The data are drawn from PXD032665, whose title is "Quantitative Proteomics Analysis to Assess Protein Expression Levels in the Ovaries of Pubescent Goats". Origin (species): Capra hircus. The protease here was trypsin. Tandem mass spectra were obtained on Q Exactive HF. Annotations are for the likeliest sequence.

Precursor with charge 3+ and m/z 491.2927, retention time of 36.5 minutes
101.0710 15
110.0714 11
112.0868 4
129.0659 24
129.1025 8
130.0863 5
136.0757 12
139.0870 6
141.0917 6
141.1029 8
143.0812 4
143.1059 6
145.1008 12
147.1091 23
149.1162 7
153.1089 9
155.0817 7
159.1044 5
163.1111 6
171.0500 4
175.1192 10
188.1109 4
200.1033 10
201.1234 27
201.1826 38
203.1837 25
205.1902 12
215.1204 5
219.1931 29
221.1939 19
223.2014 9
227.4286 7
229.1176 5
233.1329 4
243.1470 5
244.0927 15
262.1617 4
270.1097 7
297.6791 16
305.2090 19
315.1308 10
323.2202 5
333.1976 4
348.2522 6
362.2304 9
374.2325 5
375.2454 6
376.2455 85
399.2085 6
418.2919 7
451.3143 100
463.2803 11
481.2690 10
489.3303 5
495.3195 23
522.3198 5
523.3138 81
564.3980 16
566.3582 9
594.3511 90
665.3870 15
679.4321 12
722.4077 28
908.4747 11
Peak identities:
451.3143 → y1
564.3980 → y2
376.2455 → b1
523.3138 → b2
594.3511 → b3
665.3870 → b4
722.4077 → b5
908.4747 → b7
348.2522 → a1
495.3195 → a2
566.3582 → a3
101.0710 → internal-AG-CO
129.0659 → internal-AG
143.0812 → internal-AA
200.1033 → internal-AAG
201.1234 → internal-DI-CO
229.1176 → internal-DI
244.0927 → internal-GAD
305.2090 → whole tag
Assignment: [+304.2054]-AFAAGADIK[+304.2054]
Match probability: 99%
Molecular formula: C53[13C]14H110N16[15N]2O18
Calculated mass: 1470.8656 Da
Bond coverage: 7 of 8
Observed mass: 1470.856 Da